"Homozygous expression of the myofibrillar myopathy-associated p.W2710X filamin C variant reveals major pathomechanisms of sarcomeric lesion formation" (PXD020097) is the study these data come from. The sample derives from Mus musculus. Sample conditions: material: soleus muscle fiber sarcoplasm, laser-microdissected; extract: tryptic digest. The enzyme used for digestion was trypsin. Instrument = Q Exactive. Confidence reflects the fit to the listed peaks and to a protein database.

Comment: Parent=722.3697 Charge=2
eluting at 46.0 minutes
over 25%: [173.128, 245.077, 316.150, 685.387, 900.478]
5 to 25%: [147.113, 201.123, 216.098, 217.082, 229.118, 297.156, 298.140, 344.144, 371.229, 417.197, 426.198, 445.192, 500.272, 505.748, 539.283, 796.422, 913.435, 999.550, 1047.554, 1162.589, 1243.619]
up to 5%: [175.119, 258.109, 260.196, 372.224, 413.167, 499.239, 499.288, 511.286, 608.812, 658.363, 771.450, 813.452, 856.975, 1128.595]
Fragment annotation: 147.11 y1, 173.13 a2, 201.12 b2, 216.10 int SQ, 217.08 int DE-CO, 229.12 int LD, 245.08 int DE, 258.11 int QE, 260.20 y2, 297.16 int QPA, 298.14 b3-H2O, 316.15 b3, 344.14 int DEV, 371.23 y3-H2O, 417.20 a4, 426.20 int PAQE, 445.19 b4, 499.29 y4-H2O, 500.27 y9++, 539.28 int PAQEL, 685.39 y6, 796.42 y7-NH3, 813.45 y7, 900.48 y8, 999.55 y9, 1128.60 y10, 1243.62 y11
Matches: {"SLDEVSQPAQELK": "high, 99%"}
Formula: C61H102N16O24 | Calculated mass: 1442.7253 Da | Share of listed intensity explained: 87% | Backbone bonds with an ion: 8 of 12 | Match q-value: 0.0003 | Species: Mus musculus | Observed mass: 1442.725 Da | Residues whose order the peaks leave open: S1-L2, P8-E11